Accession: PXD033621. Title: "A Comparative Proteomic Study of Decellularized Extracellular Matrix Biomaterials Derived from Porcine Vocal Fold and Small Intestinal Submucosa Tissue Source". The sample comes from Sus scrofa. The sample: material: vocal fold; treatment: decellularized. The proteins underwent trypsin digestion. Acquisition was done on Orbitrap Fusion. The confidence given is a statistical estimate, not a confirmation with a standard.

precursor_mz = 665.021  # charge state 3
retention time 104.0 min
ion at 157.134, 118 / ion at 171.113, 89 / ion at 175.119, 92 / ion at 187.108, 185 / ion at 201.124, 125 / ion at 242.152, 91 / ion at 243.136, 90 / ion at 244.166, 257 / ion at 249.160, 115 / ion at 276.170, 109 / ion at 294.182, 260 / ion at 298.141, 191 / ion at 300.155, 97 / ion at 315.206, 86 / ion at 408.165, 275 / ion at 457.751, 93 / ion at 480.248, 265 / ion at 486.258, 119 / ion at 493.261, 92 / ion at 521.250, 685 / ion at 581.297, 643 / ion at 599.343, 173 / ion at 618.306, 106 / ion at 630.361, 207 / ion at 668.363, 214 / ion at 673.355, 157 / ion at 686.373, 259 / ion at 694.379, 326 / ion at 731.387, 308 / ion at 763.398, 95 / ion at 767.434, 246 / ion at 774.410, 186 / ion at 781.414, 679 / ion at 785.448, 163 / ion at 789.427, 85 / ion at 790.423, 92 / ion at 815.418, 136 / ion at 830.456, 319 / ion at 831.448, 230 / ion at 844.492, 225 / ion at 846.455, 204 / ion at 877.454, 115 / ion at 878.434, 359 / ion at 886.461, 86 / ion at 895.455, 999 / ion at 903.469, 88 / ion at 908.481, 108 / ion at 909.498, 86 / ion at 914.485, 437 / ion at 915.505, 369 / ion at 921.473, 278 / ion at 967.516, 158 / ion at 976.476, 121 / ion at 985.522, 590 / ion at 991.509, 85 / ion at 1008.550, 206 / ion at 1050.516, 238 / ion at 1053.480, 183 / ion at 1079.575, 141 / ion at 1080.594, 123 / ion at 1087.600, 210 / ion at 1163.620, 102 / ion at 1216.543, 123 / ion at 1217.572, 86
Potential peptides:
1. AVEK[+58.0055]LSVEALNSLTGEFK (confidence 0.75)
Matched peaks: 171.113 = b(2); 187.108 = internal-SV; 201.124 = internal-LS; 276.170 = y(2)-H2O; 294.182 = y(2); 300.155 = b(3); 457.751 = b(8) 2+; 480.248 = y(4); 486.258 = b(4); 493.261 = b(9) 2+; 581.297 = y(5); 599.343 = b(5); 668.363 = b(6)-H2O; 686.373 = b(6); 694.379 = y(6); 763.398 = y(7)-H2O; 767.434 = b(7)-H2O; 781.414 = y(7); 785.448 = b(7); 877.454 = y(8)-H2O; 878.434 = y(8)-NH3; 895.455 = y(8); 903.469 = y(16)-NH3 2+; 914.485 = b(8); 967.516 = b(9)-H2O; 985.522 = b(9); 991.509 = y(9)-NH3; 1008.550 = y(9); 1079.575 = y(10); 1080.594 = b(10)-H2O